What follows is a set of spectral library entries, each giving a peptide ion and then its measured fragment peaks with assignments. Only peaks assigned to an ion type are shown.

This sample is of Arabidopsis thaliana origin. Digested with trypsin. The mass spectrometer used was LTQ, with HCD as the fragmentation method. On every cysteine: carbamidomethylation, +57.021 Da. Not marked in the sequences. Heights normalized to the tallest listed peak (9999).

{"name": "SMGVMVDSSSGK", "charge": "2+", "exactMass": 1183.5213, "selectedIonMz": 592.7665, "peaks": [[104.053,467,"immonium M"],[129.102,9999,"y1-H2O"],[130.086,1345,"y1-NH3"],[147.112,2968,"y1"],[191.084,3408,"a2"],[204.133,383,"y2"],[219.080,1804,"b2"],[276.101,5190,"b3"],[291.166,522,"y3"],[465.227,443,"y5"],[580.257,631,"y6"],[679.326,624,"y7"],[810.362,1424,"y8"],[966.459,1138,"y10"]]}
ID confidence: 99%

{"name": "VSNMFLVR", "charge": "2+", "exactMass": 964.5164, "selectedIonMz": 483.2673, "peaks": [[104.053,930,"immonium M"],[120.081,9999,"immonium F"],[159.113,3408,"a2"],[175.119,5029,"y1"],[187.107,2695,"b2"],[274.187,1141,"y2"],[283.141,939,"b3-H2O"],[301.150,832,"b3"],[387.270,2341,"y3"],[534.338,4658,"y4"],[665.379,2496,"y5"],[692.340,1385,"b6"],[779.422,4572,"y6"],[849.432,1300,"y7-NH3"],[866.453,5424,"y7"]]}
ID confidence: 99%

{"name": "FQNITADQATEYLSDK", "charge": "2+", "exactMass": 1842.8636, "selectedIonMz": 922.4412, "peaks": [[101.071,471,"immonium Q"],[120.081,8119,"immonium F"],[129.102,1070,"y1-H2O"],[136.075,978,"immonium Y"],[147.112,966,"y1"],[200.139,2261,"int NI-CO"],[215.138,465,"int IT"],[228.134,1304,"int NI"],[243.109,948,"int QN"],[259.107,2052,"b2-NH3"],[262.138,753,"y2"],[276.134,9999,"b2"],[311.169,845,"int NIT-H2O"],[329.182,662,"int NIT"],[349.172,2398,"y3"],[356.193,673,"int QNI"],[373.147,1089,"b3-NH3"],[390.176,7035,"b3"],[462.255,1454,"y4"],[475.267,1507,"a4"],[503.261,981,"b4"],[625.319,2070,"y5"],[754.361,842,"y6"],[855.410,1116,"y7"],[926.442,1126,"y8"],[1037.477,486,"y9-NH3"],[1054.501,991,"y9"],[1169.529,1765,"y10"],[1240.564,2198,"y11"],[1341.614,4643,"y12"],[1454.683,795,"y13"],[1568.742,1310,"y14"]]}
ID confidence: 99%

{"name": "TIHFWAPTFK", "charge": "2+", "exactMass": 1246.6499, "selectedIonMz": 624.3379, "peaks": [[110.071,6279,"immonium H"],[120.081,9999,"immonium F"],[129.102,4257,"y1-H2O"],[130.086,1719,"y1-NH3"],[147.113,3205,"y1"],[159.091,4423,"immonium W"],[187.144,4467,"a2"],[197.127,2071,"b2-H2O"],[215.139,2707,"b2"],[352.196,3462,"b3"],[492.282,3169,"y4"],[517.266,4975,"y8 2+"],[563.321,1294,"y5"],[749.394,2451,"y6"],[896.461,2055,"y7"]]}
ID confidence: 90%